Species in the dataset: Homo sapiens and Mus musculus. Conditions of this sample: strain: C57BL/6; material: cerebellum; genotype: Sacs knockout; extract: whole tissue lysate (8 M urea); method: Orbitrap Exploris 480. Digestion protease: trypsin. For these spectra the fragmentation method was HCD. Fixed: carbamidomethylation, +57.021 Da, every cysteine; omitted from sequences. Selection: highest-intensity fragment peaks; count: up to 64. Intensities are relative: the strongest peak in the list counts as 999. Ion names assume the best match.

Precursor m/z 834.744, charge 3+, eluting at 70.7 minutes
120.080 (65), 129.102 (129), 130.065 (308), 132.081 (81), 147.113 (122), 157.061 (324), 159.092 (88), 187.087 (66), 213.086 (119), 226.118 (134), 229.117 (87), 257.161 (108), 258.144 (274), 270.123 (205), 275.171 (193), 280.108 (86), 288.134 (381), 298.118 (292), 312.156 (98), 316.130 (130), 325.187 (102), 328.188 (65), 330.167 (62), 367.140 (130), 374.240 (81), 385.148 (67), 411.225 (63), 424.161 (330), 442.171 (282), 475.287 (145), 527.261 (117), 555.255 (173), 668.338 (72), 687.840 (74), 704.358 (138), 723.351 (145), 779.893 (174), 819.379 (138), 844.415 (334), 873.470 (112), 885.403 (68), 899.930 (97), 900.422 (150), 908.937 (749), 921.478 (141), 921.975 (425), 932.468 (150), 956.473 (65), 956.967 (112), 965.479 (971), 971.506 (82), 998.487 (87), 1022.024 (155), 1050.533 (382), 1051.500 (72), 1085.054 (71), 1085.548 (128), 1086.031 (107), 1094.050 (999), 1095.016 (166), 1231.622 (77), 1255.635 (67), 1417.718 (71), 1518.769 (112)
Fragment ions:
  1094.050 y20^2
  965.479 y17^2
  908.937 y16^2
  1050.533 y19^2
  288.134 a2
  844.415 y15^2
  298.118 b2-H2O
  442.171 b4-H2O
  258.144 y2-NH3
  275.171 y2
  779.893 y14^2
  555.255 b5-H2O
  1022.024 y18^2
  900.422 y16-NH3^2
  932.468 y8
  475.287 y4
  723.351 y13^2
  704.358 y6
  819.379 y7
  316.130 b2
  129.102 y1-H2O
  147.113 y1
  956.967 y17-H2O^2+i
  257.161 y2-H2O
  899.930 b16^2
  159.092 imm W
  229.117 internal DI
  374.240 y3
  687.840 y12^2
  668.338 b6-H2O
  385.148 b3-H2O
  956.473 y17-H2O^2
Putative peptide: EWSGLLEELARNGDIDNDTVQK (99%)
Chemical formula: C106H168N30O40 | Calculated mass: 2501.2034 Da | Source protein: ATP-dependent 6-phosphofructokinase, platelet type (Pfkp, Q9WUA3) | Residues: 139-160 | Precursor neutral mass: 2501.210 Da